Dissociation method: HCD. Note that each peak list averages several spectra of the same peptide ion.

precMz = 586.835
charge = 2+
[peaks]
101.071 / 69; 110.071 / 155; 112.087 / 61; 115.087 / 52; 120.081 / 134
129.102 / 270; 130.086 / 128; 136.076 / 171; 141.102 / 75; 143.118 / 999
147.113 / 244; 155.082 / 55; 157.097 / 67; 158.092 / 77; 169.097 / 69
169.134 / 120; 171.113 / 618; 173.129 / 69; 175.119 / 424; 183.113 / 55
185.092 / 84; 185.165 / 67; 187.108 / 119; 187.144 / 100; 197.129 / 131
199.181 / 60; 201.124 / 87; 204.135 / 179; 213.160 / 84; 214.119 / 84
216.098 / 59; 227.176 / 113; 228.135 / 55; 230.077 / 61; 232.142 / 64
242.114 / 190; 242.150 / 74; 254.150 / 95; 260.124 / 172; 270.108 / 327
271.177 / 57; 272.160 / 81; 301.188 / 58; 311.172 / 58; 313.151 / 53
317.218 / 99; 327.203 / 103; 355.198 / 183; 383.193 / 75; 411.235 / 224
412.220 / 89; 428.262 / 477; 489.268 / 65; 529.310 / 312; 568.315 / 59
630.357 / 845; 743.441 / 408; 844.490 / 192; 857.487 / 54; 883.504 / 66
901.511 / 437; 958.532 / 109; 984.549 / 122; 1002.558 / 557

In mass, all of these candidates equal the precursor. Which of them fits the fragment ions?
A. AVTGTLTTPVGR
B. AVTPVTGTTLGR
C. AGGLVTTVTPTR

Pick A, AVTGTLTTPVGR. Counting the matched b and y ions gives 11 for A, 6 for B and 1 for C.

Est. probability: 99%
Fragment ions: 175.119 y1 | 232.142 y2 | 428.262 y4 | 529.310 y5 | 630.357 y6 | 743.441 y7 | 844.490 y8 | 901.511 y9 | 1002.558 y10 | 171.113 b2 | 272.160 b3 | 158.092 y1-NH3 | 411.235 y4-NH3 | 883.504 y9-H2O | 984.549 y10-H2O | 254.150 b3-H2O | 311.172 b4-H2O | 412.220 b5-H2O | 143.118 a2 | 129.102 internal VG-CO | 157.097 internal VG | 169.134 internal PV-CO | 173.129 internal VT-CO | 183.113 internal VT-H2O | 197.129 internal PV | 201.124 internal VT | 242.114 internal TGT-H2O | 260.124 internal TGT | 355.198 internal TPVG | 112.087 immonium R-NH3